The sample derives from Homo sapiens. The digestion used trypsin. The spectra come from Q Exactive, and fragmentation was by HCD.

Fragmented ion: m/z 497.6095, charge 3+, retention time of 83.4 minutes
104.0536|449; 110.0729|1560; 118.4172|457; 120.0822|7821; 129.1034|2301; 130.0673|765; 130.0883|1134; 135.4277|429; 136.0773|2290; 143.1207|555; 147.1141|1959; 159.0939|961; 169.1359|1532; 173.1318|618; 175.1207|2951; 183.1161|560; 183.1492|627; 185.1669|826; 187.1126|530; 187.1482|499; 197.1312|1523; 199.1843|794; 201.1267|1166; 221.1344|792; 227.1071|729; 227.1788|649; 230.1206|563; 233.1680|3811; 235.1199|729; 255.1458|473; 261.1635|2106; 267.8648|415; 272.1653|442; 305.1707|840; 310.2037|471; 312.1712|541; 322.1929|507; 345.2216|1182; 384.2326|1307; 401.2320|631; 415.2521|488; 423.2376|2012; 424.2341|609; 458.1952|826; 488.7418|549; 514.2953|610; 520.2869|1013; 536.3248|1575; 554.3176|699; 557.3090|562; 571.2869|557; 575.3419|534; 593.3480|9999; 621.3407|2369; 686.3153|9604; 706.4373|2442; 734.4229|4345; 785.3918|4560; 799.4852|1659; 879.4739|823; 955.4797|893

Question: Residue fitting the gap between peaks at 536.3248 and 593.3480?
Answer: The gap comes to 57.0232. The residue that fits is glycine (G), residue mass 57.0215.

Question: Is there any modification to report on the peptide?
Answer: No modifications to list.

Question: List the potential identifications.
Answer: GREDLDVLGLTFR
Reliability: confident, 99%

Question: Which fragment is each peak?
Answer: y5 593.3480, b6 686.3153, imm. F 120.0822, b7 785.3918, y1 175.1207, y6 706.4373, y3 423.2376, y4 536.3248, b9 955.4797, b4 458.1952, b5 571.2869, y5-H2O 575.3419, y2 322.1929, internal GLT 272.1653

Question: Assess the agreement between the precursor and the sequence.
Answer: Taking 497.6036 as the calculated m/z, the error equals +11.9 ppm.

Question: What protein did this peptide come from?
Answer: Beta-arrestin-1 (ARRB1, P49407), residues 64 to 76.